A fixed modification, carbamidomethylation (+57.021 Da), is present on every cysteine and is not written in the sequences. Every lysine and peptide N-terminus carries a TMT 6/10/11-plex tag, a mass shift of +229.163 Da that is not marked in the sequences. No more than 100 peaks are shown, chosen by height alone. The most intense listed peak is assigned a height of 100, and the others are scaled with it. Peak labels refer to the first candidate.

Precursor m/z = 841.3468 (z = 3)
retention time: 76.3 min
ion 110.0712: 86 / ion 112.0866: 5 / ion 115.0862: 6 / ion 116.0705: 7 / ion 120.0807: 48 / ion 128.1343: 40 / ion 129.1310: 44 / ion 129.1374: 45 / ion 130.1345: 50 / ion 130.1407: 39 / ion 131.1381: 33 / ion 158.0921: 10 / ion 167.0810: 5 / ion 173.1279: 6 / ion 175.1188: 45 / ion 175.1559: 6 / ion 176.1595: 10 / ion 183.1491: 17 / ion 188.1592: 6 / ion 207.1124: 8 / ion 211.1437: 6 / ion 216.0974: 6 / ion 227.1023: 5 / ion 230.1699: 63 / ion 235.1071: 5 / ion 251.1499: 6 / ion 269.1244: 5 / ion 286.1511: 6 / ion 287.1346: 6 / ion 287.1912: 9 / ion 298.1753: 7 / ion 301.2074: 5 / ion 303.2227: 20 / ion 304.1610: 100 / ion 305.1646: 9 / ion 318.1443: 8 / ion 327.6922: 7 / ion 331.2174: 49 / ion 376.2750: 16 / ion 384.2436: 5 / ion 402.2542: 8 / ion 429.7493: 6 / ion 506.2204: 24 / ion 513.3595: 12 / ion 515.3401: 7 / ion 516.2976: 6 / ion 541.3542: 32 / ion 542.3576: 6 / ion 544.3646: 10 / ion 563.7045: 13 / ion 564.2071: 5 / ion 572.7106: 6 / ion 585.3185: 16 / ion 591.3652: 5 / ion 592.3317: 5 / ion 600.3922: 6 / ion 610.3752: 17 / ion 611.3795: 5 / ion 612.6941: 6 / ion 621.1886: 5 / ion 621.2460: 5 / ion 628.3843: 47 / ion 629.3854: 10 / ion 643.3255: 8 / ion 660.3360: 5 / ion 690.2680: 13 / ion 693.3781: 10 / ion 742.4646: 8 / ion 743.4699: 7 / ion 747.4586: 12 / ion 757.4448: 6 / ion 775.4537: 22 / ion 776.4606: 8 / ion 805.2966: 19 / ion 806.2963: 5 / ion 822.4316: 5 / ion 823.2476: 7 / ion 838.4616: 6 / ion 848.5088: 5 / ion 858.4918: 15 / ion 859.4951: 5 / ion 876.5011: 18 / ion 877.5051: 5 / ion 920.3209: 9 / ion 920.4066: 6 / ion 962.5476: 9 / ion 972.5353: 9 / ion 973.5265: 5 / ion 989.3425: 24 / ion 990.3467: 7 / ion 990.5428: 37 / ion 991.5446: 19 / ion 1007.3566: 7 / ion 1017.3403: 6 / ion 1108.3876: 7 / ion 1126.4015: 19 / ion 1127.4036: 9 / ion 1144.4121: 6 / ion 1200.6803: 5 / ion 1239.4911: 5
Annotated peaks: y2 304.1610, immonium H 110.0712, intact tag 230.1699, reporter 130.1345, b1 331.2174, immonium F 120.0807, b4 628.3843, reporter 129.1374, y1 175.1188, reporter 129.1310, reporter 128.1343, reporter 130.1407, b7 990.5428, reporter 131.1381, b3 541.3542, y4 506.2204, b5 775.4537, a1 303.2227, b7 13C 991.5446, y7-H3PO4 805.2966, b6 876.5011, b4-H2O 610.3752, internal-PL-CO 183.1491, b6-H2O 858.4918, y6-H3PO4 690.2680, a5 747.4586, a3 513.3595, b4 13C 629.3854, y1-NH3 158.0921, y2 13C 305.1646, y8-H3PO4 920.3209, b7-H2O 972.5353, a7 962.5476, b5 13C 776.4606, internal-SF-CO 207.1124, internal-PLS 298.1753, y2-NH3 287.1346, a4 600.3922, internal-TN 216.0974, internal-PL 211.1437, b5-H2O 757.4448, y10-H3PO4^2 612.6941, b3 13C 542.3576, y2-H2O 286.1511, internal-LH 251.1499, internal-SF 235.1071, y7-H3PO4 13C 806.2963, b6 13C 877.5051, b6-H2O 13C 859.4951, internal-PLSFTN 660.3360, b4-H2O 13C 611.3795, b7-NH3 973.5265, a6 848.5088, y5 621.2460, b9 1200.6803, immonium R-NH3 112.0866
ID: TPLSFTNPLHS(+79.97)DDS(+79.97)DSDER (confidence 0.99)
Mods: phosphorylation on S11 and phosphorylation on S14 | Chemical formula: C96[13C]4H155N26[15N]O45P2 | Calculated mass: 2521.0250 Da | Bond coverage: 11 of 18 | Protein match: Tyrosine-protein phosphatase non-receptor type 12 (PTPN12, Q05209) | Position in protein: 593-611

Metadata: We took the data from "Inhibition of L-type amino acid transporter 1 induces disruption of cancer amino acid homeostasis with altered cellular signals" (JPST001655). Derived from Homo sapiens. The sample: material: biliary tract cancer cells; strain: KKU-213; time: 30 min; extract: Fe(III)-IMAC phosphopeptide enrichment. Proteins were proteolysed with trypsin. MS instrument: Q Exactive.